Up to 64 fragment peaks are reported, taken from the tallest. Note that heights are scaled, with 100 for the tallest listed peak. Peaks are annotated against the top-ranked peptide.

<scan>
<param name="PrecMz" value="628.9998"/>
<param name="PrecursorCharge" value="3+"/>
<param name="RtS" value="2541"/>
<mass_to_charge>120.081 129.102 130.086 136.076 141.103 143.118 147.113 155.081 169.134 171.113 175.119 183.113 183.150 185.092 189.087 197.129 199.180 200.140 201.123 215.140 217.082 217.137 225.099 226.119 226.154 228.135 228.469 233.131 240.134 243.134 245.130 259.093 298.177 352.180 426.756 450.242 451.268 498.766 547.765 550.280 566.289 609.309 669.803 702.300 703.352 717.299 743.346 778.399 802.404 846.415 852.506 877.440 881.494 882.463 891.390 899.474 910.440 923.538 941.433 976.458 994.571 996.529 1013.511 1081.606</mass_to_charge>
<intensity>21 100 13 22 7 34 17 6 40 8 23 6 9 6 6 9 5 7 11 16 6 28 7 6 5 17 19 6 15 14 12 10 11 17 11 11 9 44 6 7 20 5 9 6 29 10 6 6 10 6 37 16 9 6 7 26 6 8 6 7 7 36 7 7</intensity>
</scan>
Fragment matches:
y(1)-18	129.10
y(1)-17	130.09
y(1)	147.11
y(2)-18	200.14
y(2)-17	201.12
a(2)	217.14
b(2)	245.13
y(9)(2+)	426.76
y(9)	852.51
y(18)-18(2+)	877.44
y(10)	923.54
y(11)	994.57
y(12)	1081.61
Rank 1: LMEEISTSAAPAARPAAAK, 0.90
Mods: none; Elemental formula: C80H137N23O27S; Mass error: +0.0 ppm; From protein: E1A-binding protein p400 (EP400, Q96L91); Position in protein: 1439-1457; Protein's organism: Homo sapiens; Stretches of unproven order: L1-M2, E3-T7, P11-A18

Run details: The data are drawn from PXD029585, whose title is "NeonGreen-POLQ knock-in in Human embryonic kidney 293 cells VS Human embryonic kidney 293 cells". Taxon: Homo sapiens. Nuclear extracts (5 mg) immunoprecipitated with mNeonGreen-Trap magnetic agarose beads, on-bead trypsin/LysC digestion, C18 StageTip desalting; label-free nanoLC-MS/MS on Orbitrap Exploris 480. Sample details: strain: HEK-293T; material: nuclear extract; extract: mNeonGreen-Trap immunoprecipitation. Proteins were subjected to digestion with trypsin. The fragmentation method was HCD, and the measurements were made on Orbitrap Exploris 480.